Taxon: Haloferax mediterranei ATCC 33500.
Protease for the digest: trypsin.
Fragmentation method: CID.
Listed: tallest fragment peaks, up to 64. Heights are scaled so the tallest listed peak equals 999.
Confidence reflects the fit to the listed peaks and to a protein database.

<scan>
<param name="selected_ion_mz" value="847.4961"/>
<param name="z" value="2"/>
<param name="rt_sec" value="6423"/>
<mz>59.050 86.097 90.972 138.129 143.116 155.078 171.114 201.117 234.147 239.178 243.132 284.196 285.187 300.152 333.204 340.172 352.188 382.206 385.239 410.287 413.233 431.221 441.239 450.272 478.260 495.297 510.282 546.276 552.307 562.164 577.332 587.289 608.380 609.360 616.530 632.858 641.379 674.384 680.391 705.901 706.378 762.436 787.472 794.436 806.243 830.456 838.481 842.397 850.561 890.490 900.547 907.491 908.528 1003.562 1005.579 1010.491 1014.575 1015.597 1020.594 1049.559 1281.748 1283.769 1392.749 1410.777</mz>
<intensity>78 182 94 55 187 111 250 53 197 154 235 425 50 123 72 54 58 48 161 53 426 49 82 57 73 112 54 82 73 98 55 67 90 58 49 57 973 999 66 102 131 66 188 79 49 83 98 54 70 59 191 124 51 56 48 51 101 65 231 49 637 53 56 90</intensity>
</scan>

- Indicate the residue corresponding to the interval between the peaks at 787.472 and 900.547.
  That is a gap of 113.075, so it matches leucine or isoleucine (L/I) (residue mass 113.084).

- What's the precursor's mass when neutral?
  1692.978 Da, obtained as 2 × (m/z − 1.00728).

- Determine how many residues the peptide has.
  16 amino acid residues.

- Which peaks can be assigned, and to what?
  234.15 [y_2 +SK]; 577.33 [y_5 +PFV]; 674.38 [y_6 +P]; 787.47 [y_7 +I]; 900.55 [y_8 +I]; 1014.58 [y_9 +N]; 1281.75 [y_12 +PGL]; 641.38 [y_12^2]; 1410.78 [y_13 +E]; 705.90 [y_13^2]; 762.44 [y_14^2 +L]; 171.11 [b_2 +GI]; 284.20 [b_3 +L]; 413.23 [b_4 +E]; 510.28 [b_5 +P]; 680.39 [b_7 +GL]; 794.44 [b_8 +N]; 1020.59 [b_10 +II]; 632.86 [y_12-NH3^2]; 890.49 [b_9-NH3]; 1003.56 [b_10-NH3]; 143.12 [a_2]; 838.48 [precursor-H2O^2]; 243.13 [int LE]; 382.21 [int PGLN]; 86.10 [immonium L/I]

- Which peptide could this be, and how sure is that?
  GILEPGLNIIPPFVSK (confidence 99%)